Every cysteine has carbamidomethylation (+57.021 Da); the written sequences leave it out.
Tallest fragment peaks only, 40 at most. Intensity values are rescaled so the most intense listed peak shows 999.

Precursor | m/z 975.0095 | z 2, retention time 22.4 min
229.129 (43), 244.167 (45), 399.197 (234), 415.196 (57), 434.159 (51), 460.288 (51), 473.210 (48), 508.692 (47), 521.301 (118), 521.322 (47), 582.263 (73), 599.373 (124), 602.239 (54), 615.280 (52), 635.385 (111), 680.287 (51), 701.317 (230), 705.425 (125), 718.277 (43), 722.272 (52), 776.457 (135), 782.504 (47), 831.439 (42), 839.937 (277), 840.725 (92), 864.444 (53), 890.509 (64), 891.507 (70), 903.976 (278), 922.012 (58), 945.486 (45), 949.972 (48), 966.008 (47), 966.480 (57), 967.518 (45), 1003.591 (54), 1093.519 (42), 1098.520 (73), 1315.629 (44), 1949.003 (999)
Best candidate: AAQQSNTGSTLNAALNIFK
Conf.: 99%
Runners-up: -
Precursor error: +1.6 ppm | Share of listed intensity explained: 67% | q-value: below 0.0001 | Source protein: TPR repeat-containing protein (Amuc_0466, B2UNJ2) | Position in protein: 656-674 | Protein's organism: Akkermansia muciniphila | Observed mass: 1948.004 Da | Stretches of unproven order: S5-T7, G8-T10, N16-K19
Identified fragments: 399.20 [b4] | 521.30 [y4] | 582.26 [b6-H2O] | 701.32 [b7] | 705.43 [y6] | 776.46 [y7] | 831.44 [y16-NH3++] | 839.94 [y16++] | 890.51 [y8] | 891.51 [y8 isotope] | 903.98 [y17++] | 966.01 [precursor-H2O++] | 966.48 [precursor-NH3++] | 1003.59 [y9] | 1315.63 [b14] | 1949.00 [precursor]

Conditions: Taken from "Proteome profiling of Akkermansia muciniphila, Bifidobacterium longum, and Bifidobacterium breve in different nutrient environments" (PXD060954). The origin of the sample is Akkermansia muciniphila ATCC BAA-835. The digesting enzyme was trypsin. Analysis was carried out on timsTOF Pro.